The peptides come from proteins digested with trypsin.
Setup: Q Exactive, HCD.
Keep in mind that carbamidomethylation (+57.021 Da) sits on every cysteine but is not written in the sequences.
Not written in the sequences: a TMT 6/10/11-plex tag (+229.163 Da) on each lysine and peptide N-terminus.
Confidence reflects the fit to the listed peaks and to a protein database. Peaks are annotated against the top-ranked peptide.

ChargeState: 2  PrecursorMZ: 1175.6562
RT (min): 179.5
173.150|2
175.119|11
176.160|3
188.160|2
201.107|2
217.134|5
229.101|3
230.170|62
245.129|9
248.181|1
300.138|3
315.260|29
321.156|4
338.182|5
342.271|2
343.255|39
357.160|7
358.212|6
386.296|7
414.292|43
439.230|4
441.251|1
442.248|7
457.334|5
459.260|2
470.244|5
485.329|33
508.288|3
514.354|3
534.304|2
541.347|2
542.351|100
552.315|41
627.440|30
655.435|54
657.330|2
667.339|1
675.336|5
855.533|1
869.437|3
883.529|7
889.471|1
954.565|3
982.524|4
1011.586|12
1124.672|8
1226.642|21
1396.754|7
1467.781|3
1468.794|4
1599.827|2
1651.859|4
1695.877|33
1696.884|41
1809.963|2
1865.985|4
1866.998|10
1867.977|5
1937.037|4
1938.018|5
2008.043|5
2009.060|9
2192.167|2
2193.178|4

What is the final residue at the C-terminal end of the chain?
The residue is arginine (R).

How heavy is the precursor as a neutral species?
2349.298 Da, i.e. (m/z − 1.00728) × 2.

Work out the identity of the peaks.
y1 +R	175.119
y2 +Y	338.182
y3 +T	439.230
y4 +L	552.315
y5 +D	667.339
y7 +TT	869.437
y8 +L	982.524
y10 +PF	1226.642
y12 +GI	1396.754
y13 +A	1467.781
y15 +PM	1695.877
y17 +GL	1865.985
y18 +A	1937.037
y19 +A	2008.043
b1 +I	343.255
b2 +A	414.292
b3 +A	485.329
b4 +G	542.351
b5 +L	655.435
b7 +PM	883.529
b8 +A	954.565
b9 +G	1011.586
b10 +I	1124.672
y2-NH3	321.156
y4-H2O	534.304
a1	315.260
a2	386.296
a3	457.334
a4	514.354
a5	627.440
a7	855.533
internal PM-CO	201.107
internal PF-CO	217.134
internal PM	229.101
internal PF	245.129
internal PMA	300.138
internal PMAG	357.160
internal IPF	358.212
internal PFLT	459.260
internal PMAGI	470.244
internal PFLTTD	675.336
tag ion	230.170
y13 M+1	1468.794
y15 M+1	1696.884
y19 M+1	2009.060

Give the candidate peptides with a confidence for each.
IAAGLPMAGIPFLTTDLTYR (very high)

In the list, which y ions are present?
y1, y2, y3, y4, y5, y7, y8, y10, y12, y13, y15, y17, y18 and y19.

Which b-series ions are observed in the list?
b1, b2, b3, b4, b5, b7, b8, b9 and b10.